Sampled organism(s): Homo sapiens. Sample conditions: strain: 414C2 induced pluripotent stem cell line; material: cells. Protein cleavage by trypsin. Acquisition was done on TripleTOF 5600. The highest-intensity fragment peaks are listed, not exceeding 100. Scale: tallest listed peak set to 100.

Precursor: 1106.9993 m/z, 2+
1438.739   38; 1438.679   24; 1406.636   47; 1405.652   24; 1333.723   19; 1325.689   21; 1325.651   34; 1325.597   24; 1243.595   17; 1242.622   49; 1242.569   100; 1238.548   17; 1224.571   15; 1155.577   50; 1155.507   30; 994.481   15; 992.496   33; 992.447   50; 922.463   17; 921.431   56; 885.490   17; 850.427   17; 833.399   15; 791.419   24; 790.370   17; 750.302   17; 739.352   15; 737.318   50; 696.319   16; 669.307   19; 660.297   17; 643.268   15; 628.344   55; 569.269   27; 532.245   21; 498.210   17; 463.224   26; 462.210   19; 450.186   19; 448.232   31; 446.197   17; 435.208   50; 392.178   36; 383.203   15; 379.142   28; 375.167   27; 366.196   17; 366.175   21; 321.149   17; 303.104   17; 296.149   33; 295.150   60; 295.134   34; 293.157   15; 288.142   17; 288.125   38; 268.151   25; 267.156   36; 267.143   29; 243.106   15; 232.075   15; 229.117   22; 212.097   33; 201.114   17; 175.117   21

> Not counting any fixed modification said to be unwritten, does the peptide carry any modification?
Modified: yes (carbamidomethylation on C4, carbamidomethylation on C14 and carbamidomethylation on C16).

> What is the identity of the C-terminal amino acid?
The residue is arginine (R).

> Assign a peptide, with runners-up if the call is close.
FFAC(cam)APNYSYAALC(cam)EC(cam)LR (prob. 0.99)

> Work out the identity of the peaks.
y1 at 175.117 | y3 at 448.232 | y5 at 737.318 | y7 at 921.431 | y8 at 992.447 | y9 at 1155.507 | y10 at 1242.569 | y11 at 1405.652 | b2 at 295.150 | b3 at 366.175 | y9-H2O²⁺ at 569.269 | y10-H2O at 1224.571 | internal PNY at 375.167 | internal FAC(cam) at 379.142

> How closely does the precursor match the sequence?
Calculated m/z: 1106.9843; error: +13.6 ppm.